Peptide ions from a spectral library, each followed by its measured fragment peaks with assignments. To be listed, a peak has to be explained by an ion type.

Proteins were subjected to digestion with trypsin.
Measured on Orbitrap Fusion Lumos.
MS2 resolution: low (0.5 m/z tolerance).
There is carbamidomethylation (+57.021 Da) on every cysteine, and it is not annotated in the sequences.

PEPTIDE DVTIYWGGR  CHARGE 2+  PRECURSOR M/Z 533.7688
638.33 [100] = y5
187.22 [100] = a2
852.44 [59] = y7
215.23 [35] = b2
475.32 [33] = y4
298.24 [33] = b3-H2O
751.41 [31] = y6
316.24 [22] = b3
289.26 [16] = y3
411.26 [9] = b4-H2O
288.30 [9] = a3
639.30 [8] = y5 13C
175.25 [8] = y1
853.41 [6] = y7 13C
136.19 [6] = imm. Y
272.20 [5] = y3-NH3
458.29 [4] = y4-NH3
621.34 [4] = y5-NH3
159.17 [3] = imm. W
197.30 [3] = b2-H2O
752.50 [3] = y6 13C
232.19 [2] = y2
429.34 [2] = b4
Confidence in the match: 0.99

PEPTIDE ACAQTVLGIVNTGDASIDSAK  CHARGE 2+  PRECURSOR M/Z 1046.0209
232.16 [100] = b2
691.37 [91] = y7
1177.62 [81] = y12
420.04 [78] = y4
1078.47 [73] = y11
147.11 [72] = y1
1347.61 [68] = y14
620.34 [64] = y6
200.16 [60] = y2-H2O
303.08 [59] = b3
514.22 [55] = b5-H2O
533.26 [53] = y5
431.26 [51] = b4
1037.02 [51] = precursor-H2O++
863.49 [48] = y9
631.27 [47] = b6
Confidence in the match: 0.99

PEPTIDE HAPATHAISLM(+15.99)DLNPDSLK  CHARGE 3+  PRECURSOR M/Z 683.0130
209.17 [100] = b2
343.89 [91] = b7++
308.39 [80] = b6++
110.16 [54] = imm. H
181.18 [52] = a2
559.40 [43] = y5
434.90 [30] = b9-H2O++
478.27 [26] = b5
920.33 [20] = y17++
444.00 [19] = b9++
400.45 [19] = b8++
673.41 [15] = y6
631.52 [14] = b12++
347.27 [14] = y3
299.30 [13] = b6-H2O++
786.45 [11] = y7
901.53 [10] = y8
560.36 [10] = y5 13C
147.16 [10] = y1
460.28 [9] = b5-H2O
686.37 [8] = b7
902.48 [8] = y8 13C
674.40 [7] = y6 13C
1048.53 [7] = y9
1248.70 [7] = y11
129.19 [6] = y1-H2O
479.29 [6] = b5 13C
541.39 [6] = y5-H2O
1249.61 [6] = y11 13C
260.31 [6] = y2
787.52 [5] = y7 13C
955.76 [5] = y18++
Confidence in the match: 0.99

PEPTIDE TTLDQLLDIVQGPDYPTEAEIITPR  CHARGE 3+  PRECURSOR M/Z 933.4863
1126.60 [100] = y10
1127.51 [52] = y10 13C
373.22 [43] = y3
564.01 [33] = y10++
900.43 [28] = b8
272.19 [26] = y2
599.46 [23] = y5
486.34 [21] = y4
136.14 [20] = imm. Y
799.41 [20] = y7
728.47 [20] = y6
928.47 [19] = y8
1013.46 [17] = b9
1029.59 [17] = y9
175.10 [15] = y1
672.37 [13] = b6
882.45 [12] = b8-H2O
645.53 [12] = y11++
654.44 [11] = b6-H2O
995.60 [10] = b9-H2O
431.26 [10] = b4
785.36 [9] = b7
374.26 [9] = y3 13C
1014.40 [9] = b9 13C
770.91 [8] = y14-H2O++
298.15 [8] = b3-H2O
1112.54 [8] = b10
768.40 [8] = b7-NH3
644.36 [8] = a6
1289.64 [8] = y11
255.22 [8] = y2-NH3
901.47 [7] = b8 13C
Confidence in the match: 0.99